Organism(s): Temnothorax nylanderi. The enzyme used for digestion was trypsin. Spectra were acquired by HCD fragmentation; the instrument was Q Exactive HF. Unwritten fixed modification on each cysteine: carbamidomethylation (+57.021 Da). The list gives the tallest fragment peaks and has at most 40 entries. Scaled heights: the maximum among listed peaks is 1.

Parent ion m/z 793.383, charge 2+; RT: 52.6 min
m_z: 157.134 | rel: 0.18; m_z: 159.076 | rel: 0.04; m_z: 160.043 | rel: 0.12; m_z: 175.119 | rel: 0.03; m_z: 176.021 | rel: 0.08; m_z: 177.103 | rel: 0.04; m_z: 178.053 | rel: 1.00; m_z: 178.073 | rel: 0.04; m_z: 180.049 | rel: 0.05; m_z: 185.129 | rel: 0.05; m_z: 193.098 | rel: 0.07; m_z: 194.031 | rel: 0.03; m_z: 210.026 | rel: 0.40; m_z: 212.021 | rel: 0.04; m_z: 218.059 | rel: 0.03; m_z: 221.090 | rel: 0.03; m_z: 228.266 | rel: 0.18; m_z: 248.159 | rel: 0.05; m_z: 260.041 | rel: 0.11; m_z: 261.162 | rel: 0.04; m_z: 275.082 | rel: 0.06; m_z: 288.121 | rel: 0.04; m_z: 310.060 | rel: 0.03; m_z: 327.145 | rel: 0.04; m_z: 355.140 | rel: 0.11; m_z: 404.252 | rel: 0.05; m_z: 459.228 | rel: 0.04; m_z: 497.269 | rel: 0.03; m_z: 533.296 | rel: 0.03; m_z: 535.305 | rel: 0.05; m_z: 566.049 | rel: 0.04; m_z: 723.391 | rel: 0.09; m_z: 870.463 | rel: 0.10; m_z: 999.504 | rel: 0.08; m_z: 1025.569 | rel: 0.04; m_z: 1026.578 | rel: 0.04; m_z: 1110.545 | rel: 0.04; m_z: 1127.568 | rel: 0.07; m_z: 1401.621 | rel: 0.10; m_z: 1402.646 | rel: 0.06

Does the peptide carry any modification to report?
No reportable modification.

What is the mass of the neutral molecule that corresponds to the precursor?
Neutral mass = 2 × (m/z − 1.00728) = 1584.751 Da.

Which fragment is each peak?
a2 = 157.134 | y13 = 1401.621 | y8 = 870.463 | y7 = 723.391 | y9 = 999.504 | y10 = 1127.568 | int(GGC) = 275.082 | y5 = 535.305 | b2 = 185.129 | y2 = 248.159 | y10-NH3 = 1110.545

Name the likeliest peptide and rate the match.
AIGGCQEFSTSTVTK (prob. 0.99)